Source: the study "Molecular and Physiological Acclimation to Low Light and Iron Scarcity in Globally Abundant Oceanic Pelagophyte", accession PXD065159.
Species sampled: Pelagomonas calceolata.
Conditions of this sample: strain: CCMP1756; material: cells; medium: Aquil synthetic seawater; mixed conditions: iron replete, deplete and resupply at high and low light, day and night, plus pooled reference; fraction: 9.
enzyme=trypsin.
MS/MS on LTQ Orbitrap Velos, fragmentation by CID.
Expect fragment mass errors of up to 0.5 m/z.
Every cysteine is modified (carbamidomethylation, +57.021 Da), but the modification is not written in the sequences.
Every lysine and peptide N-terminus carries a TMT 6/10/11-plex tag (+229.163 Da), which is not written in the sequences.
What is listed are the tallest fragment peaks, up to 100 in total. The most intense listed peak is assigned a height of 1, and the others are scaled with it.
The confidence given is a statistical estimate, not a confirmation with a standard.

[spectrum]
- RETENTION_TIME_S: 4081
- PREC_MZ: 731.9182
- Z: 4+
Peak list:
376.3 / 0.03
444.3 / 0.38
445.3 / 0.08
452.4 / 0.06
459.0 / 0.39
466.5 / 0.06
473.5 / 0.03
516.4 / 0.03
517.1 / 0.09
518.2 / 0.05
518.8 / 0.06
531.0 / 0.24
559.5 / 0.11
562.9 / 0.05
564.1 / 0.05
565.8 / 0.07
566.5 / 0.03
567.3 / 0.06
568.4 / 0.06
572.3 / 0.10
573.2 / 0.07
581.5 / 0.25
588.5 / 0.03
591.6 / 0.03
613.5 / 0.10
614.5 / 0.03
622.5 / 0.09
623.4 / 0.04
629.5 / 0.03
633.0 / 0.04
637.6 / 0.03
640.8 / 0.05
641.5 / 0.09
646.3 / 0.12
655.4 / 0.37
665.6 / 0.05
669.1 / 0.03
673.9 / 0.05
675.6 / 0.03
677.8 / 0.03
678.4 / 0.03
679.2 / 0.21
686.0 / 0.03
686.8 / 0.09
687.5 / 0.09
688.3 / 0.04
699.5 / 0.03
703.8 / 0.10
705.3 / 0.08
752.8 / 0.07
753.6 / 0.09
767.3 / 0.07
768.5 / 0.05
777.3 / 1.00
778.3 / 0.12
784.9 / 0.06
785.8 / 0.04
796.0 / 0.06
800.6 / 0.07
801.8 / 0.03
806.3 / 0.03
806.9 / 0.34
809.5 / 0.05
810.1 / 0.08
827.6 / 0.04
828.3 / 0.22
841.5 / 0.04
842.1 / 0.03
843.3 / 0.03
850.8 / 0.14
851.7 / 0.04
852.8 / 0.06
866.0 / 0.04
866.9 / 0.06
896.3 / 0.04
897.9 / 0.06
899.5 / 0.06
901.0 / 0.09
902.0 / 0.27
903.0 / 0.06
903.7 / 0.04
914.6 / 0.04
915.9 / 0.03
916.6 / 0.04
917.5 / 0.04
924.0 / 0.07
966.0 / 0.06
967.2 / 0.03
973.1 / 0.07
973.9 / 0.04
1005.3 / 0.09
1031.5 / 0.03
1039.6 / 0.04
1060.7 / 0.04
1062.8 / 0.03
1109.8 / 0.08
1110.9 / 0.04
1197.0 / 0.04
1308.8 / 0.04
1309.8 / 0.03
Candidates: {"RM(ox)PAFFETFPVILVDKDGVIR": 0.98}
Elemental formula: C131[13C]8H220N30[15N]2O34S
Theoretical neutral mass: 2923.6400 Da
Precursor error: +1.3 ppm
Explained intensity: 32%
Bonds covered: 9 of 20
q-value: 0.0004
Protein match: Photosystem II CP47 reaction center protein (PCAL00307_LOCUS18844, A0A7S4ECA0)
Organism: Pelagomonas calceolata
Measured neutral mass: 2923.644 Da
Identified fragments: 444.3 y(4) | 445.3 y(4) iso1 | 459.0 y(6)(2+) | 559.5 y(5) | 622.5 y(9)(2+) | 679.2 y(10)(2+) | 686.8 b(9)(2+) | 777.3 y(12)(2+) | 850.8 y(13)(2+) | 901.0 y(14)(2+) | 916.6 y(6) | 1005.3 b(15)(2+) | 1031.5 y(7)